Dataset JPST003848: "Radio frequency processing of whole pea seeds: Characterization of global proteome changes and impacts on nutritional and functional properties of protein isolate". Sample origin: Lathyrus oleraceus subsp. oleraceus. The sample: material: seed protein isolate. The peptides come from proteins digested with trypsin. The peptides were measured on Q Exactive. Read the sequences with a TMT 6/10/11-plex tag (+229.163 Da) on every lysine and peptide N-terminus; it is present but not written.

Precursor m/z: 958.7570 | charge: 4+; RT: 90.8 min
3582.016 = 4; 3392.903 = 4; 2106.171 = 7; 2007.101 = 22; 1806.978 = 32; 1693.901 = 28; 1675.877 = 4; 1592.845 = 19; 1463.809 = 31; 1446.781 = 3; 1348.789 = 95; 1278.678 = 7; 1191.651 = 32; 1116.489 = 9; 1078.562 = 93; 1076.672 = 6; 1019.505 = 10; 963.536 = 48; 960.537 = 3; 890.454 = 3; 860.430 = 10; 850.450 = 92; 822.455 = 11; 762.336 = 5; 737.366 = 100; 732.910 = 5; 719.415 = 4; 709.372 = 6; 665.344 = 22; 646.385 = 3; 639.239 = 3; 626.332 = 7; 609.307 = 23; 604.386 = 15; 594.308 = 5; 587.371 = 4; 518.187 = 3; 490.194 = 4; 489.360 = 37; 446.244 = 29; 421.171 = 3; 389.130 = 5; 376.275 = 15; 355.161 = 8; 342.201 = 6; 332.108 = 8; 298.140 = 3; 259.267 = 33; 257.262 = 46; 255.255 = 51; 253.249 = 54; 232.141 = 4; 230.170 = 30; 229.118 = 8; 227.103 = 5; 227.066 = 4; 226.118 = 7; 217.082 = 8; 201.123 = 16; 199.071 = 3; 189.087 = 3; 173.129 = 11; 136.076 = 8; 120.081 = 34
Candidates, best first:
#1 TDYQLIDISEDGFVSLLTEN(+0.98)GNTKDDLK | confident
PTMs: deamidation on N20
Calculated mass: 3830.9922 Da
Matched intensity: 74%
Bonds covered: 22 of 27
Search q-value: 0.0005
Residues whose order the peaks leave open: T1-D2, E10-F13, N22-T23
Annotation: 737.37 is b4, 1348.79 is y8, 1078.56 is b7, 850.45 is b5, 963.54 is b6, 489.36 is y2, 120.08 is imm(F), 1191.65 is b8, 1806.98 is y12, 1463.81 is y9, 230.17 is tag ion, 446.24 is b2, 1693.90 is y11, 609.31 is b3, 2007.10 is y14, 1592.85 is y10, 201.12 is int IS, 604.39 is y3, 376.28 is y1, 822.46 is a5, 173.13 is int IS-28, 332.11 is int SED, 136.08 is imm(Y), 217.08 is int SE, 229.12 is int ID, 1278.68 is b9, 2106.17 is y15, 709.37 is a4, 342.20 is int LID, 1076.67 is y5, 389.13 is int SEDG, 1675.88 is y11-18, 719.42 is y4, 189.09 is int SE-28, 199.07 is int SE-18, 1446.78 is y9-17, 960.54 is y13^2+, 646.39 is y7^2+